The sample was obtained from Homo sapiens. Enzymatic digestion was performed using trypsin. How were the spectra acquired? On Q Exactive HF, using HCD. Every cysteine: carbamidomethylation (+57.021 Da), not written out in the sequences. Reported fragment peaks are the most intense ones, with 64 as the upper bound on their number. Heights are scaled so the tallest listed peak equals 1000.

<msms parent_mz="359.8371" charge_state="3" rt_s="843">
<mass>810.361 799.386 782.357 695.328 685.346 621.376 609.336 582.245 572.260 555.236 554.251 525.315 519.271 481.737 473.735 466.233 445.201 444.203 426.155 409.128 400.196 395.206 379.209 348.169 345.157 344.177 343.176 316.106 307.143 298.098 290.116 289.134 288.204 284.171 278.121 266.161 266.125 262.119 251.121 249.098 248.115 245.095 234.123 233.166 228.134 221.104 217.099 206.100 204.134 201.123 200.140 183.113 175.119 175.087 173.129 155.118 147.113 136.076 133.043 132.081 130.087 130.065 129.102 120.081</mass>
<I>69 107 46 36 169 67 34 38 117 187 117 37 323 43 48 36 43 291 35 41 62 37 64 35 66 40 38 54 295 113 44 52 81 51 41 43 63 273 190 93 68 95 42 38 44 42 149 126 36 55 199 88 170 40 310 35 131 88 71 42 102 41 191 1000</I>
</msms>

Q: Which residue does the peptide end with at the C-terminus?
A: K, that is, lysine.

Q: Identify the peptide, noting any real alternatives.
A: MFNIQHCK
Confidence: 0.99

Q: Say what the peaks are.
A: 147.113 [y1+] | 307.143 [y2+] | 444.203 [y3+] | 572.260 [y4+] | 685.346 [y5+] | 343.176 [y5++] | 799.386 [y6+] | 400.196 [y6++] | 473.735 [y7++] | 129.102 [y1-H2O+] | 130.087 [y1-NH3+] | 289.134 [y2-H2O+] | 290.116 [y2-NH3+] | 554.251 [y4-H2O+] | 555.236 [y4-NH3+] | 278.121 [y4-NH3++] | 782.357 [y6-NH3+] | 251.121 [a2+] | 200.140 [internal NI-CO] | 228.134 [internal NI] | 234.123 [internal FN-CO] | 262.119 [internal FN] | 266.125 [internal QH] | 298.098 [internal HC] | 379.209 [internal IQH] | 426.155 [internal QHC] | 120.081 [imm(F)] | 133.043 [imm(C(cam))]